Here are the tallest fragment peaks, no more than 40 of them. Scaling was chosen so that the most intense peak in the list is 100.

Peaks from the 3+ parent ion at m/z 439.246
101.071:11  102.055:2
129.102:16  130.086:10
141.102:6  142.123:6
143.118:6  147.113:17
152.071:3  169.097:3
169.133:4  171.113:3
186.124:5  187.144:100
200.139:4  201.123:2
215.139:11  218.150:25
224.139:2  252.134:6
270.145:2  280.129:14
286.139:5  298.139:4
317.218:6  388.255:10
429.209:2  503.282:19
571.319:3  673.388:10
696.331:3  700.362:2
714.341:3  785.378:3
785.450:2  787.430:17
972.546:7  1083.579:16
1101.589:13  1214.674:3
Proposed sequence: TIEK(cam)NGLDAVAK
How sure: 75%
Could also be: -
Ion assignments:
101.071:11[?]  102.055:2[immonium E]
129.102:16[y1-18]  130.086:10[y1-17]
141.102:6[?]  142.123:6[?]
143.118:6[int(GL-28)]  147.113:17[y1]
152.071:3[?]  169.097:3[?]
169.133:4[?]  171.113:3[int(GL)]
186.124:5[?]  187.144:100[a2]
200.139:4[y2-18]  201.123:2[y2-17]
215.139:11[b2]  218.150:25[y2]
224.139:2[?]  252.134:6[?]
270.145:2[?]  280.129:14[?]
286.139:5[int(GLD)]  298.139:4[?]
317.218:6[y3]  388.255:10[y4]
429.209:2[int(EK(cam)N)]  503.282:19[y5]
571.319:3[?]  673.388:10[y7]
696.331:3[?]  700.362:2[b6]
714.341:3[?]  785.378:3[?]
785.450:2[?]  787.430:17[y8]
972.546:7[y9]  1083.579:16[y10-18]
1101.589:13[y10]  1214.674:3[y11]

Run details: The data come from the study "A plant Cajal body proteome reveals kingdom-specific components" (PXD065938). Source organism: Nicotiana benthamiana. Experimental condition: material: leaf; extract: streptavidin-enriched biotinylated proteins; treatment: biotin labelling; method: Q Exactive HF, top7; pooled peak list. The digesting enzyme was trypsin. Note that fragments of known charge are reported as if singly charged.